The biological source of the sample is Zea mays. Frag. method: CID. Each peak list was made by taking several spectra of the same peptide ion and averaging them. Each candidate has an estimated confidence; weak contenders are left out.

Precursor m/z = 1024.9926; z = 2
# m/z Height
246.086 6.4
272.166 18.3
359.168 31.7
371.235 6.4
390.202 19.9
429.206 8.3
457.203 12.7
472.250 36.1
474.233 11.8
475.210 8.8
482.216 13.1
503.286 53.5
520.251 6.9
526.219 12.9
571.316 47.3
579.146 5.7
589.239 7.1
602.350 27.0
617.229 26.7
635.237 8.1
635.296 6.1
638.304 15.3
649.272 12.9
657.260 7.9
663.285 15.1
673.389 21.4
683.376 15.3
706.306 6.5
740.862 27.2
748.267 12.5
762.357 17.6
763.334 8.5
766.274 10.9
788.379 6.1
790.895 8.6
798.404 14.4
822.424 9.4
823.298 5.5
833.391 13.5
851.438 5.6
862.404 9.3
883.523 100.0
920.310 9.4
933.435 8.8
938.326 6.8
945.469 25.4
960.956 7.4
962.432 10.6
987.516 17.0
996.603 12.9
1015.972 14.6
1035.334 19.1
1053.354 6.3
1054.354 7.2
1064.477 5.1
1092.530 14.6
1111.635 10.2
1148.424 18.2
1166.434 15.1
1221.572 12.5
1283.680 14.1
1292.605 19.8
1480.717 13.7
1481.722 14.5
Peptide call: EPTFC(+57.02)MGDDIPLAVLSQR (0.99)
Mods: carbamidomethylation on C5
Explained intensity: 44%
Bond coverage: 11 of 17
Organism: Zea mays
Order taken from the database: E1-F4, P11-L12, S16-R18
Fragment assignments:
ion	m/z
y3	390.20
y4	503.29
y5	602.35
y6	673.39
y8	883.52
y9	996.60
y10	1111.64
y12	1283.68
b4	475.21
b5	635.24
b6	766.27
b7	823.30
b8	938.33
b9	1053.35
b10	1166.43
b4-H2O	457.20
b5-H2O	617.23
b6-H2O	748.27
b8-H2O	920.31
b9-H2O	1035.33
b10-H2O	1148.42
p-H2O(2+)	1015.97
b9 13C	1054.35